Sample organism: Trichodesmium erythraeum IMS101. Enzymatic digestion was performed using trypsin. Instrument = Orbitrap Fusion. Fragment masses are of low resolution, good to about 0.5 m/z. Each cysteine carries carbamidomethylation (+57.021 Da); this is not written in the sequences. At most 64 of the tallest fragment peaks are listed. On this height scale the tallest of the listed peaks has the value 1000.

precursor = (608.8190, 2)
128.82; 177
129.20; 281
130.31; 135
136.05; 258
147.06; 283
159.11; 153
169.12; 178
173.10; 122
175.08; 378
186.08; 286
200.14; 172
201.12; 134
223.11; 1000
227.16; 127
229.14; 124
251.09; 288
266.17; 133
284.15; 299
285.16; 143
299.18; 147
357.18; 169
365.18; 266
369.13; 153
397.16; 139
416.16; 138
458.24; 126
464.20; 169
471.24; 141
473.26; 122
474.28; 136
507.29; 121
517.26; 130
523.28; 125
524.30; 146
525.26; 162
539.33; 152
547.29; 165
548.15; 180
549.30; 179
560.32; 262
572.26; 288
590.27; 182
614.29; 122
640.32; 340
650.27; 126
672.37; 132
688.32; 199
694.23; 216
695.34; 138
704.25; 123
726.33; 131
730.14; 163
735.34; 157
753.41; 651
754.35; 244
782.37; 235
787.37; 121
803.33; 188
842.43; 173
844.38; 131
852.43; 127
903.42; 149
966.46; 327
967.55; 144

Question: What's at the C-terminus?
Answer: Lysine, i.e. K.

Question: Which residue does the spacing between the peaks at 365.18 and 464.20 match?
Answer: For a gap of 99.02, the match is valine (V), with residue mass 99.07.

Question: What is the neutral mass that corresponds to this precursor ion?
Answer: With 1.00728 as the proton mass, (m/z − 1.00728) × 2 = 1215.623 Da.

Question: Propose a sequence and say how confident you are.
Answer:
  SYNVLDQLHK (prob. 99%)

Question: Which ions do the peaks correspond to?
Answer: 147.06 y(1); 284.15 y(2); 397.16 y(3); 525.26 y(4); 640.32 y(5); 753.41 y(6); 852.43 y(7); 966.46 y(8); 251.09 b(2); 365.18 b(3); 464.20 b(4); 266.17 y(2)-H2O; 507.29 y(4)-H2O; 803.33 b(7)-NH3; 223.11 a(2); 136.05 immonium Y; 754.35 y(6)+i; 967.55 y(8)+i

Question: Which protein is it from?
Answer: Prolyl aminopeptidase (Tery_3860, Q10XX4), residues 214 to 223.

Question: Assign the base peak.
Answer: m/z 223.11: a(2), the first 2 residues (SY), charge 1+, minus CO.